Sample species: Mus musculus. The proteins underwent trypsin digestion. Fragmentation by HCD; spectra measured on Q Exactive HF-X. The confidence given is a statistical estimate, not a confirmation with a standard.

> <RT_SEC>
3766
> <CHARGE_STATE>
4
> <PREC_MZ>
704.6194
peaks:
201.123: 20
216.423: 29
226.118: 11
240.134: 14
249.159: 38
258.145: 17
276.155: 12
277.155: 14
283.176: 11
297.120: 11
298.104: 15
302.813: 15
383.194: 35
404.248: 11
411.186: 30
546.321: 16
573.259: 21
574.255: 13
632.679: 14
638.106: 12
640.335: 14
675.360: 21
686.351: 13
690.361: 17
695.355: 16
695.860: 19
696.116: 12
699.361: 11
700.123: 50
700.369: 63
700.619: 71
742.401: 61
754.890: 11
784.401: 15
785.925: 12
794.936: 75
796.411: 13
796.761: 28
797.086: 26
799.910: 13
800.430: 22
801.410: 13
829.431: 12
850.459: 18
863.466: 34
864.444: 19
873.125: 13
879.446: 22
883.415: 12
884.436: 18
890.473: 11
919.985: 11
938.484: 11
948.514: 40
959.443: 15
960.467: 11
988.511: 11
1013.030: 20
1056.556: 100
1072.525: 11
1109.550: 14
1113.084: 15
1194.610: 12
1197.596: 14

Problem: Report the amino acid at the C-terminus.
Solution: Lysine [K].

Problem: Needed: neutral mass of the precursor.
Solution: The value is 2814.448 Da, the product of (m/z − 1.00728) and 4.

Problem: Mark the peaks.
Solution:
276.155 y2 +EK
404.248 y3 +K
546.321 y5 +AA
675.360 y6 +E
879.446 y8 +GF
1109.550 y10 +TE
794.936 y14^2+
863.466 y15^2+ +H
948.514 y17^2+ +GL
632.679 y17^3+
1013.030 y18^2+ +E
1056.556 y19^2+ +S
1113.084 y20^2+ +I
742.401 y20^3+
1194.610 y21^2+ +Y
796.761 y21^3+
890.473 b24^3+
258.145 y2-H2O
785.925 y14-H2O^2+
297.120 b3-H2O
298.104 b3-NH3
411.186 b4-NH3
573.259 b5-H2O
574.255 b5-NH3
686.351 b6-H2O
959.443 b9-H2O
1072.525 b10-H2O
988.511 b18-H2O^2+
1197.596 b22-H2O^2+
700.123 precursor-H2O^4+
700.369 precursor-NH3^4+
201.123 internal IS
249.159 internal LY-CO
277.155 internal LY
700.619 precursor-NH3^4+ 13C

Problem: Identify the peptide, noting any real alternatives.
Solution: QADLYISEGLHPRIITEGFEAAKEK, confident

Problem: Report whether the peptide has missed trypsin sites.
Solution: 2 (after R13 and K23).

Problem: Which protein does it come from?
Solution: T-complex protein 1 subunit zeta (Cct6a, P80317), residues 105 to 129.